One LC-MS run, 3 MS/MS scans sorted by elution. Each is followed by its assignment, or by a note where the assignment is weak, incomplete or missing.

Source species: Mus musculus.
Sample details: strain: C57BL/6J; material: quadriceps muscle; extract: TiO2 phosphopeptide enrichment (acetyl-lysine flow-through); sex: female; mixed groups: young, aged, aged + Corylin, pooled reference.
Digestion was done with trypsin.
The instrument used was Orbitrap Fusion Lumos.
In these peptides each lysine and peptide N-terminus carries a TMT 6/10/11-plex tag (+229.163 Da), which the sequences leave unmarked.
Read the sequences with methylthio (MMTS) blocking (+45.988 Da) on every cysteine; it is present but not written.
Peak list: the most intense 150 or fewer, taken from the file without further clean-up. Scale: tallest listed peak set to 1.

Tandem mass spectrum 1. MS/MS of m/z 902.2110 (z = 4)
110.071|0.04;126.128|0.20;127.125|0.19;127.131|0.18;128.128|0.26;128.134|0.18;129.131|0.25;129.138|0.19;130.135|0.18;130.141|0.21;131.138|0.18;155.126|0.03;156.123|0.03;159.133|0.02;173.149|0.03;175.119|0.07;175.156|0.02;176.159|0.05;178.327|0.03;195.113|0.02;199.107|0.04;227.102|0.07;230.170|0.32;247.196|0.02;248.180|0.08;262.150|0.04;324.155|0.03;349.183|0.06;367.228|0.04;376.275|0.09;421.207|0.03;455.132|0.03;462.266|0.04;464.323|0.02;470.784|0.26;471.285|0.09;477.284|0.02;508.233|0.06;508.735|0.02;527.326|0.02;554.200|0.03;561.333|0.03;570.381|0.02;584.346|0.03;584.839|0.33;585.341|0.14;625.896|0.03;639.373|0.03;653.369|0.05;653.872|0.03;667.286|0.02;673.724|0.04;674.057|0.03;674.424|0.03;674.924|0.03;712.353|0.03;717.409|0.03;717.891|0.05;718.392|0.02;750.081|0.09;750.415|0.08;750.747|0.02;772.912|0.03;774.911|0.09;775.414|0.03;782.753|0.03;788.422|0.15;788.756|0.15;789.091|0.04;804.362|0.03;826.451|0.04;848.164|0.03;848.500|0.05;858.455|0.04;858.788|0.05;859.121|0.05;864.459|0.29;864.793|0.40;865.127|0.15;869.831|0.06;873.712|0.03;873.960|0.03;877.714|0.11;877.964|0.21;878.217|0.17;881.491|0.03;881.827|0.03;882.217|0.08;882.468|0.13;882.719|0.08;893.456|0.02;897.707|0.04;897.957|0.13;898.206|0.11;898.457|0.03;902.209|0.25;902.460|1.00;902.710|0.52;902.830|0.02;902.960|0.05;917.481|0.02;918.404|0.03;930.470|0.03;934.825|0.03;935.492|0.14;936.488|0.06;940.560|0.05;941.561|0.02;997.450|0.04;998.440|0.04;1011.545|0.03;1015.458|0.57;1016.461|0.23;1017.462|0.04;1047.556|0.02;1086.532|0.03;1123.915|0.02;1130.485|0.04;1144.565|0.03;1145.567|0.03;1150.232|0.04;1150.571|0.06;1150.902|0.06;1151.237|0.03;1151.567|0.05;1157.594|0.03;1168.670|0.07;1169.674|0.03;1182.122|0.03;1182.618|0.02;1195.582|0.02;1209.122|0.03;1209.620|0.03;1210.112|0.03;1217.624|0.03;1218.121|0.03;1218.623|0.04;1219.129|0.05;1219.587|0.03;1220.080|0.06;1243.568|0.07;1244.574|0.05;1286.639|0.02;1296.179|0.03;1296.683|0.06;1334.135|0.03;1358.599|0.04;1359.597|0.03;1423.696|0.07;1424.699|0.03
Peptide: HKTDLN(deam)HENLKGGDDLDPNY(ph)VLSSR (90%)
Chemical formula: C144[13C]12H249N39[15N]3O53P
Theoretical neutral mass: 3604.8131 Da
Species: Mus musculus
Measured neutral mass: 3604.815 Da
Order not fixed by the main ion series: K2-D4, L10-K11, G12-D14
Labelled peaks:
110.071	imm H
126.128	tag reporter
127.125	tag reporter
127.131	tag reporter
128.128	tag reporter
128.134	tag reporter
129.131	tag reporter
129.138	tag reporter
130.135	tag reporter
130.141	tag reporter
131.138	tag reporter
175.119	y(1)+
230.170	whole tag
262.150	y(2)+
349.183	y(3)+
367.228	b(1)+
455.132	int PNY(ph)
462.266	y(4)+
470.784	b(4)++
471.285	b(4)++ isotope
508.233	y(8)++
508.735	y(8)++ isotope
527.326	b(5)++
554.200	int PNY(ph)V
561.333	y(5)+
584.839	b(6)++
585.341	b(6)++ isotope
653.369	b(7)++
653.872	b(7)++ isotope
667.286	int PNY(ph)VL
673.724	b(11)+++
674.057	b(11)+++ isotope
717.891	b(8)++
718.392	b(8)++ isotope
750.081	b(14)+++
750.415	b(14)+++ isotope
750.747	b(14)+++ 2nd isotope
774.911	b(9)++
775.414	b(9)++ isotope
788.422	b(15)+++
788.756	b(15)+++ isotope
789.091	b(15)+++ 2nd isotope
804.362	y(6)+
864.459	b(17)+++
864.793	b(17)+++ isotope
865.127	b(17)+++ 2nd isotope
877.714	parent-H3PO4++++
877.964	parent-H3PO4++++ isotope
878.217	parent-H3PO4++++ 2nd isotope
897.707	parent-H2O++++
897.957	parent-NH3++++
898.206	parent-NH3++++ isotope
898.457	parent-NH3++++ 2nd isotope
902.209	parent++++
902.460	parent++++ isotope
902.710	parent++++ 2nd isotope
902.960	parent++++ 3rd isotope
918.404	y(7)+
934.825	b(19)+++
940.560	b(4)+
941.561	b(4)+ isotope
997.450	y(8)-H2O+
998.440	y(8)-NH3+
1015.458	y(8)+
1016.461	y(8)+ isotope
1017.462	y(8)+ 2nd isotope
1086.532	y(17)++
1130.485	y(9)+
1144.565	b(24)+++
1168.670	b(6)+
1169.674	b(6)+ isotope
1182.122	b(15)++
1182.618	b(15)++ isotope
1219.587	y(19)++
1220.080	y(19)++ isotope
1243.568	y(10)+
1244.574	y(10)+ isotope
1296.179	b(17)++
1296.683	b(17)++ isotope
1358.599	y(11)+
1359.597	y(11)+ isotope

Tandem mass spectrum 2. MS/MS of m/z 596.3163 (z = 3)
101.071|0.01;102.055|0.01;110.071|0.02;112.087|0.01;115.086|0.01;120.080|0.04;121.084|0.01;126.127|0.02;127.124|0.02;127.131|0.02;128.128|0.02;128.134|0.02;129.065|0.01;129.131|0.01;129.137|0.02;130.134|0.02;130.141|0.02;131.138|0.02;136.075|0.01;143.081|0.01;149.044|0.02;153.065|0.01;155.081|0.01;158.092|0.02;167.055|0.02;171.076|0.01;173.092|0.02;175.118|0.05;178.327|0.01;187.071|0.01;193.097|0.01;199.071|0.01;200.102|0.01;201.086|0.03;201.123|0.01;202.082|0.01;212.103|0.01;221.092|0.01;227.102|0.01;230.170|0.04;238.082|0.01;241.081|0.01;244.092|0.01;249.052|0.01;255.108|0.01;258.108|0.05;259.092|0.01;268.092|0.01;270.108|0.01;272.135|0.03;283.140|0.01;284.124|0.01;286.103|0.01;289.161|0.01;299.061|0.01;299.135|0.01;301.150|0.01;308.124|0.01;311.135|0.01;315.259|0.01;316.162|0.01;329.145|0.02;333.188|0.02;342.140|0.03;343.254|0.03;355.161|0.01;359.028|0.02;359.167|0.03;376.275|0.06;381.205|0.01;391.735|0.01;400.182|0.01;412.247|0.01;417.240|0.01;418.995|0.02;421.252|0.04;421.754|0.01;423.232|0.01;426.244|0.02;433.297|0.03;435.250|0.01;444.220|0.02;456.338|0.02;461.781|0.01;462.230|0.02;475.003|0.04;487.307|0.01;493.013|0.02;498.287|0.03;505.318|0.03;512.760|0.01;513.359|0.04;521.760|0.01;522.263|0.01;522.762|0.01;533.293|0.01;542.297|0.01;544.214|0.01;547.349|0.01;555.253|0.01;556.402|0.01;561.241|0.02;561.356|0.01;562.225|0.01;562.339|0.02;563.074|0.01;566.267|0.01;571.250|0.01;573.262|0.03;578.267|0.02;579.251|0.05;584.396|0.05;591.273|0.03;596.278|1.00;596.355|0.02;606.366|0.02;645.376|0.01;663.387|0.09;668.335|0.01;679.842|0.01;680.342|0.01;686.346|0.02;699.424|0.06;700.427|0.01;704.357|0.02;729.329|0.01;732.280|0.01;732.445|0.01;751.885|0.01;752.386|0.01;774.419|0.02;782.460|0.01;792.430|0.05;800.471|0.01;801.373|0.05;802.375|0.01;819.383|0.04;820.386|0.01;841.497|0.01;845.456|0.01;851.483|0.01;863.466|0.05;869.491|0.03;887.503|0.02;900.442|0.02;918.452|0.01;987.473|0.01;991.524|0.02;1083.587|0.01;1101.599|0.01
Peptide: ILGADTS(-h2o)VDLEETGR (80%) or ILGADTSVD(-h2o)LEETGR (5%) or something else (15%)
The doubt is over which residue is modified.
Species: Mus musculus
Measured neutral mass: 1785.927 Da
Labelled peaks (first sequence):
102.055	imm E
112.087	imm R-NH3
126.127	tag reporter
127.124	tag reporter
127.131	tag reporter
128.128	tag reporter
128.134	tag reporter
129.131	tag reporter
129.137	tag reporter
130.134	tag reporter
130.141	tag reporter
131.138	tag reporter
158.092	y(1)-NH3+
175.118	y(1)+
230.170	whole tag
244.092	int GAD
268.092	int DTS(-h2o)-H2O
284.124	int S(-h2o)VD
286.103	int DTS(-h2o)
315.259	a(1)+
316.162	y(3)-NH3+
333.188	y(3)+
343.254	b(1)+
444.220	y(4)-H2O+
456.338	b(2)+
462.230	y(4)+
513.359	b(3)+
556.402	a(4)+
573.262	y(5)-H2O+
584.396	b(4)+
591.273	y(5)+
686.346	y(6)-H2O+
699.424	b(5)+
700.427	b(5)+ isotope
704.357	y(6)+
782.460	b(6)-H2O+
800.471	b(6)+
801.373	y(7)-H2O+
802.375	y(7)-H2O+ isotope
819.383	y(7)+
820.386	y(7)+ isotope
841.497	a(7)+
851.483	b(7)-H2O+
869.491	b(7)+
900.442	y(8)-H2O+
918.452	y(8)+
987.473	y(9)+
1083.587	b(9)+

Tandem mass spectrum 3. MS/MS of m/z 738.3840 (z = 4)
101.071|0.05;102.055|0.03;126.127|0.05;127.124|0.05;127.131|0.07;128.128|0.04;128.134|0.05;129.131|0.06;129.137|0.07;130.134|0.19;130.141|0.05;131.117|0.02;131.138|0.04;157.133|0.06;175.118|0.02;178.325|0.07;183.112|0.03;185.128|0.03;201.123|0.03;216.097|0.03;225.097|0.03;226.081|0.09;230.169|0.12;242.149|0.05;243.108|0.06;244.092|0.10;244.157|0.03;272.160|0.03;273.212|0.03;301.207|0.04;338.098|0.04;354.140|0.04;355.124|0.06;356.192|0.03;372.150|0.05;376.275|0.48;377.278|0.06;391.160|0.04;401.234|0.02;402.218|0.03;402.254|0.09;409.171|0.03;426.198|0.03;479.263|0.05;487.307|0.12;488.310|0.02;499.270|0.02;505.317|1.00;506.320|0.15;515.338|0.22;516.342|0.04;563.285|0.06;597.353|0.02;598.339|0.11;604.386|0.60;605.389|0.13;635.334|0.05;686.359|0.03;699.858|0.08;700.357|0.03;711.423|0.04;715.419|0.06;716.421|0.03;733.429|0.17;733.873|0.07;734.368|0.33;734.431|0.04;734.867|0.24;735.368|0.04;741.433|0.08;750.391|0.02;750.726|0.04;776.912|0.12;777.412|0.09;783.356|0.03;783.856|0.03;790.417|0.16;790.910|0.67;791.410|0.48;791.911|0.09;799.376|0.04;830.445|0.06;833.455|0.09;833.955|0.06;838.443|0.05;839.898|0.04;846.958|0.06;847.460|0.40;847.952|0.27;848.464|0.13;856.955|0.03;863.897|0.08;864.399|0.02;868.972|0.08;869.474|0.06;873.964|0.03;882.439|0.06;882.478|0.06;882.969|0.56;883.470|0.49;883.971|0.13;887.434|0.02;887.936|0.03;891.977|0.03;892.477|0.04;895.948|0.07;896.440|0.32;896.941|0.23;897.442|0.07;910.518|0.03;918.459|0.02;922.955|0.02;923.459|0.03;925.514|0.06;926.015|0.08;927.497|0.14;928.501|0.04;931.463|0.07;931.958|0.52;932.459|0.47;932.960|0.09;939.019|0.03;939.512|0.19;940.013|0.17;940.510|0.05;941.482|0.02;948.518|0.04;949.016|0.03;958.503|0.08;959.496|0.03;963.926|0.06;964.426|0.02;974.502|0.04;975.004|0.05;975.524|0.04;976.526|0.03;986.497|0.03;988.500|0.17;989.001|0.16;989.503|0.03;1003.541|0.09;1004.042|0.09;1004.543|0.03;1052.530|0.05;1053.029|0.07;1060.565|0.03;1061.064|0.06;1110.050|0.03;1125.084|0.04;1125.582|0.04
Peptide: ATLPEADGERQ(deam)S(ph)ILAIQNEVEK (90%)
Chemical formula: C118[13C]8H211N30[15N]2O46P
Theoretical neutral mass: 2949.5102 Da
Species: Mus musculus
Measured neutral mass: 2949.507 Da
Order not fixed by the main ion series: P4-E5, A6-D7, G8-R10
Labelled peaks:
101.071	imm Q
102.055	imm E
126.127	tag reporter
127.124	tag reporter
127.131	tag reporter
128.128	tag reporter
128.134	tag reporter
129.131	tag reporter
129.137	tag reporter
130.134	tag reporter
130.141	tag reporter
131.138	tag reporter
157.133	int LA-CO
185.128	int LA
216.097	int NE-CO
226.081	int NE-H2O
230.169	whole tag
242.149	int IQ
243.108	int QN
244.092	int NE
244.157	y(2)-H2O++
273.212	a(1)+
301.207	b(1)+
354.140	int QNE-H2O
356.192	int IQN
372.150	int QNE
376.275	y(1)+
377.278	y(1)+ isotope
402.254	b(2)+
479.263	y(6)-H2O++
487.307	y(2)-H2O+
488.310	y(2)-H2O+ isotope
505.317	y(2)+
506.320	y(2)+ isotope
515.338	b(3)+
516.342	b(3)+ isotope
604.386	y(3)+
605.389	y(3)+ isotope
635.334	b(10)++
699.858	b(11)++
700.357	b(11)++ isotope
715.419	y(4)-H2O+
716.421	y(4)-H2O+ isotope
733.429	y(4)+
734.368	b(12)-H3PO4++
734.431	y(4)+ isotope
734.867	b(12)-H3PO4++ isotope
735.368	b(12)-H3PO4++ 2nd isotope
741.433	b(5)+
776.912	y(11)++
777.412	y(11)++ isotope
783.356	b(12)++
783.856	b(12)++ isotope
790.910	b(13)-H3PO4++
791.410	b(13)-H3PO4++ isotope
791.911	b(13)-H3PO4++ 2nd isotope
830.445	y(5)-NH3+
839.898	b(13)++
882.969	b(15)-H3PO4++
883.470	b(15)-H3PO4++ isotope
883.971	b(15)-H3PO4++ 2nd isotope
887.434	b(14)-H2O++
887.936	b(14)-H2O++ isotope
896.440	b(14)++
896.941	b(14)++ isotope
897.442	b(14)++ 2nd isotope
922.955	b(15)-H2O++
923.459	b(15)-H2O++ isotope
927.497	b(7)+
928.501	b(7)+ isotope
931.958	b(15)++
932.459	b(15)++ isotope
932.960	b(15)++ 2nd isotope
939.512	b(16)-H3PO4++
940.013	b(16)-H3PO4++ isotope
940.510	b(16)-H3PO4++ 2nd isotope
958.503	y(6)-NH3+
975.524	y(6)+
976.526	y(6)+ isotope
988.500	b(16)++
989.001	b(16)++ isotope
989.503	b(16)++ 2nd isotope
1003.541	b(17)-H3PO4++
1004.042	b(17)-H3PO4++ isotope
1004.543	b(17)-H3PO4++ 2nd isotope
1052.530	b(17)++
1053.029	b(17)++ isotope
1060.565	b(18)-H3PO4++
1061.064	b(18)-H3PO4++ isotope
1125.084	b(19)-H3PO4++
1125.582	b(19)-H3PO4++ isotope